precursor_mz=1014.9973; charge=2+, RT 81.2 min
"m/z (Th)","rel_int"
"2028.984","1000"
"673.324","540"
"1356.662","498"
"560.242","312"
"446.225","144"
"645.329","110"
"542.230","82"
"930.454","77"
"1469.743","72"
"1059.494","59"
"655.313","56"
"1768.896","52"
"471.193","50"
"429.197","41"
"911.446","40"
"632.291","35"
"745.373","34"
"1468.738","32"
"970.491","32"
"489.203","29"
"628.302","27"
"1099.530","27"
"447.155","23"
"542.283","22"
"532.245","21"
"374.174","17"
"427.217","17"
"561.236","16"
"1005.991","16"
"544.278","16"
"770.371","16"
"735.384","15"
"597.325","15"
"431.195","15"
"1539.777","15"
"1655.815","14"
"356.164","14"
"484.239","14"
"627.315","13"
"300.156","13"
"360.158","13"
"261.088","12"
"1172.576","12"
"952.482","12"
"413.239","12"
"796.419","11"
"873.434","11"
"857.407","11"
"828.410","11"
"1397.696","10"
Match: EMLDALPSLEGQLADPDSK, probability 99%
Modified residues: none
Theoretical neutral mass: 2027.9721 Da
Share of listed intensity explained: 95%
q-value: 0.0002
Residues the ladder does not order: E1-M2, P16-K19
Labelled peaks: 446.225 y4 | 632.291 y6 | 745.373 y7 | 873.434 y8 | 930.454 y9 | 1059.494 y10 | 1172.576 y11 | 1356.662 y13 | 1469.743 y14 | 735.384 y14(2+) | 1655.815 y16 | 828.410 y16(2+) | 1768.896 y17 | 261.088 b2 | 374.174 b3 | 489.203 b4 | 560.242 b5 | 673.324 b6 | 770.371 b7 | 857.407 b8 | 970.491 b9 | 1099.530 b10 | 1397.696 b13 | 1468.738 b14 | 429.197 y4-NH3 | 356.164 b3-H2O | 471.193 b4-H2O | 542.230 b5-H2O | 655.313 b6-H2O | 952.482 b9-H2O | 532.245 a5 | 645.329 a6 | 1005.991 precursor-H2O(2+) | 2028.984 precursor | 300.156 LDA internal | 360.158 MLD internal | 413.239 LDAL internal | 427.217 PSLE internal | 431.195 MLDA internal | 484.239 PSLEG internal

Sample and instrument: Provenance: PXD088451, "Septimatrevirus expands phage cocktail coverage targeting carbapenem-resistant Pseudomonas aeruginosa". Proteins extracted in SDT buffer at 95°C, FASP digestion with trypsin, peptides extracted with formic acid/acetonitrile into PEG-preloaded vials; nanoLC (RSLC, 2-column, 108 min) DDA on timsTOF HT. Proteins were proteolysed with trypsin. Instrument: timsTOF HT.